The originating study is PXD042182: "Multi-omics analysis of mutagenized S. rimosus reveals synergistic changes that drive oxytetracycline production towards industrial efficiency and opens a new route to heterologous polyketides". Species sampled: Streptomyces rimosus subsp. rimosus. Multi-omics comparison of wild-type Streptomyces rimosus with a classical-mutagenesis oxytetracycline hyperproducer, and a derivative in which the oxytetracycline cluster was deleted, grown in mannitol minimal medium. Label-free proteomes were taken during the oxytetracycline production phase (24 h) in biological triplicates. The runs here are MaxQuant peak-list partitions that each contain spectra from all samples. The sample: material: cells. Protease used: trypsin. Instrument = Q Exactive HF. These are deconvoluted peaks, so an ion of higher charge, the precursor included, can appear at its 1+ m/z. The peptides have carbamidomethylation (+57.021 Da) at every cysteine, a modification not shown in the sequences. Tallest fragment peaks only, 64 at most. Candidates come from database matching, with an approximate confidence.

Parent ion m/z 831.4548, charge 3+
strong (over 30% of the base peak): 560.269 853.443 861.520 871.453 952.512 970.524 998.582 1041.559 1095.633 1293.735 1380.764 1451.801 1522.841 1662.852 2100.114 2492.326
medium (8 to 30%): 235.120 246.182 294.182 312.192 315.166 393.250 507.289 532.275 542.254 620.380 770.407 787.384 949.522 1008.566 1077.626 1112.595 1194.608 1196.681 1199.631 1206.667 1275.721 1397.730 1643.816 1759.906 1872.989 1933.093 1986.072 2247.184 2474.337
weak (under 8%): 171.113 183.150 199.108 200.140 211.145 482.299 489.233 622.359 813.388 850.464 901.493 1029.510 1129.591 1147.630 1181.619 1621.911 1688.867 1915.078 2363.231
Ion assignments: y2 +VK (246.182), y3 +F (393.250), y4 +N (507.289), y5 +L (620.380), y8 +GAI (861.520), y9 +H (998.582), y10 +P (1095.633), y11 +T (1196.681), y12 +P (1293.735), y13 +S (1380.764), y14 +A (1451.801), y15 +A (1522.841), y16 +V (1621.911), y19 +PLT (1933.093), b2 +KA (200.140), b3 +D (315.166), b5 +SS (489.233), b6 +A (560.269), b8 +PL (770.407), b9 +T (871.453), b10 +V (970.524), b11 +A (1041.559), b12 +A (1112.595), b13 +S (1199.631), b15 +PT (1397.730), b18 +PHG (1688.867), b19 +A (1759.906), b20 +I (1872.989), b21 +L (1986.072), b22 +N (2100.114), b23 +F (2247.184), y12-18 (1275.721), y19-18 (1915.078), b6-18 (542.254), b9-18 (853.443), b10-18 (952.512), b13-18 (1181.619), a6 (532.275), internal VA (171.113), internal PL-28 (183.150), internal PT (199.108), internal PL (211.145), internal PH (235.120), internal PLT-18 (294.182), internal PLT (312.192), internal PLTVA (482.299)
Sequence: KADSSAPLTVAASPTPHGAILNFVK
P(correct): 0.99
Mods: none | Monoisotopic mass: 2491.3435 Da | Intensity explained: 81% | Bonds covered: 20 of 24 | Protein match: Lipoprotein (SRIMR7_33985, A0ABY3ZBL7) | Neutral mass: 2491.343 Da